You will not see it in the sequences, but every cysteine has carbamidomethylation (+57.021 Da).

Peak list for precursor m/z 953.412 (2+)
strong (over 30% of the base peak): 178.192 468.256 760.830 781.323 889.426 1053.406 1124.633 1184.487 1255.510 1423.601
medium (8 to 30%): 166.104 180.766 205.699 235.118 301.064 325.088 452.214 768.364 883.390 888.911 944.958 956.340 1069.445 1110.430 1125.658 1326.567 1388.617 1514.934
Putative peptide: AAADGPPAADGEDGQDPHSK
ID confidence: good
Other candidates: n/a
PTMs: none | Molecular formula: C77H116N24O33 | Theoretical neutral mass: 1904.8137 Da | Explained intensity: 47% | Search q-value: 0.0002 | Source protein: Thioredoxin domain-containing protein 5 (TXNDC5, Q8NBS9) | Protein's organism: Homo sapiens | Precursor neutral mass: 1904.809 Da
Assigned peaks: [(468.256, "y4"), (1423.601, "y14"), (760.830, "y15 2+"), (1255.510, "y12"), (1184.487, "y11"), (1326.567, "y13"), (768.364, "y7"), (235.118, "internal PH"), (1069.445, "y10"), (452.214, "internal PPAAD"), (883.390, "y8")]

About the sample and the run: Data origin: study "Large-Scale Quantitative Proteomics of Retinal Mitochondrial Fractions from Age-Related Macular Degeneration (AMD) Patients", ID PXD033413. Material from Homo sapiens was analysed. Protease used: trypsin. Analysis was carried out on Orbitrap Fusion Lumos.